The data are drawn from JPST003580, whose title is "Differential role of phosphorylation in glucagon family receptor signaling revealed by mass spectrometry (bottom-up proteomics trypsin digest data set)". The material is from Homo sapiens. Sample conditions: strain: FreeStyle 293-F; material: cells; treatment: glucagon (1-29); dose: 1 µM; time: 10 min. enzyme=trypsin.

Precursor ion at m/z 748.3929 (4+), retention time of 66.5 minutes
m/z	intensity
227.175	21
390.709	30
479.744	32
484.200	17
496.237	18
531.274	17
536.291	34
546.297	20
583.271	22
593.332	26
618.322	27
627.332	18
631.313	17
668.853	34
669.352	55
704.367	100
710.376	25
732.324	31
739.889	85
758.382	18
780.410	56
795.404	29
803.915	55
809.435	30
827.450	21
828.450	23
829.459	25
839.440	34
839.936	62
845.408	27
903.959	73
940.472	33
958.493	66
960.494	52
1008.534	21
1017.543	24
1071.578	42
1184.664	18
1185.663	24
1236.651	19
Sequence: LISPESTVMLLEAQAATGGIIDPHRNEK
Estimated probability: 99%
Elemental formula: C129H216N36O43S; Theoretical neutral mass: 2989.5543 Da; Precursor error: -3.9 ppm; Bond coverage: 15 of 27; From protein: Desmoplakin (DSP, P15924)
Peak identities: 704.37: y13++ | 739.89: y14++ | 903.96: y17++ | 958.49: b9 | 839.94: y16++ isotope | 780.41: y6 | 669.35: y12++ isotope | 803.92: y15++ | 960.49: y18++ | 1071.58: b10 | 839.44: y16++ | 668.85: y12++ | 536.29: y15+++ | 940.47: b9-H2O | 390.71: y6++ | 809.44: b8-H2O | 795.40: y15-NH3++ | 618.32: y11++ | 710.38: b7-H2O | 1185.66: b11 isotope | 827.45: b8 | 227.18: b2 | 1008.53: y8 | 546.30: y4 | 1184.66: b11 | 627.33: b6